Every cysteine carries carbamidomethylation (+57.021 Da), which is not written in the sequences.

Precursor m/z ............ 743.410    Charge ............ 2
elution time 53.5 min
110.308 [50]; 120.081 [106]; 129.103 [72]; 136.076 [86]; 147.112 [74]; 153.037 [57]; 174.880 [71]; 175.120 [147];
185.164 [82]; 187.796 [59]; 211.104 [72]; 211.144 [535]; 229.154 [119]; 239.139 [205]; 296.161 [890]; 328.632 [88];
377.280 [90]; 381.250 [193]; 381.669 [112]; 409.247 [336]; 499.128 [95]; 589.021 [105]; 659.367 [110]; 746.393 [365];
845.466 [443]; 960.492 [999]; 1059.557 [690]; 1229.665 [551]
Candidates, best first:
1) (ac)-TLGLVDVSWNAIR | almost certain, 99%
Mods: acetylation on the N-terminus
Chemical formula: C67H108N18O20
Theoretical neutral mass: 1484.7987 Da
Matched intensity: 71%
From protein: Heparan sulfate glucosamine 3-O-sulfotransferase 2 (HS3ST2, Q9Y278)
Location: 237-249
Organism: Homo sapiens
Annotated peaks: 175.120 y1 | 229.154 a2 | 239.139 b2-H2O | 296.161 b3-H2O | 409.247 b4-H2O | 659.367 y5 | 746.393 y6 | 845.466 y7 | 960.492 y8 | 1059.557 y9 | 1229.665 y11

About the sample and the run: Sample from Homo sapiens. The proteins were cleaved with trypsin. Fragmentation used: HCD.